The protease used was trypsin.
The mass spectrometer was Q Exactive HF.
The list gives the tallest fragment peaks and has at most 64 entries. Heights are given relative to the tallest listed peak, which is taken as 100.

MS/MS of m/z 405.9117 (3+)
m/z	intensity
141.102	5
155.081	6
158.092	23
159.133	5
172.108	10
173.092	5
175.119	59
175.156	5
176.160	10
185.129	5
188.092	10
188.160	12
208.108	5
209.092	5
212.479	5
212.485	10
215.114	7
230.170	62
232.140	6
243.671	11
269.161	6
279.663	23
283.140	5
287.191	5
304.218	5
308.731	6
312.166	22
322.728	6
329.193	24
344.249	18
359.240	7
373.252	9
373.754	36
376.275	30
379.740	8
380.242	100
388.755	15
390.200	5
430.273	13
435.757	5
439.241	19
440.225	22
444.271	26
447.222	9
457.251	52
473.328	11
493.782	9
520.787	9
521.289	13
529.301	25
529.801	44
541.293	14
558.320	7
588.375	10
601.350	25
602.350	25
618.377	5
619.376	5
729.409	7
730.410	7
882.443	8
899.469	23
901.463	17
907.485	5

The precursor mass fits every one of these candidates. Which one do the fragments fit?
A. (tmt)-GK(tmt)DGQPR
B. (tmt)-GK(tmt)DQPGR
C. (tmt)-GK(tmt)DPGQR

B fits best.

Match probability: 0.99
Fragment matches: {"158.092": "y1-NH3", "175.119": "y1", "215.114": "y2-NH3", "230.170": "whole tag", "232.140": "y2", "283.140": "internal-QPG", "287.191": "b1", "312.166": "y3-NH3", "322.728": "b2^2", "329.193": "y3", "380.242": "b3^2", "435.757": "b4-NH3^2", "439.241": "y4-H2O", "440.225": "y4-NH3", "444.271": "b4^2", "457.251": "y4", "601.350": "internal-K(tmt)DQ"}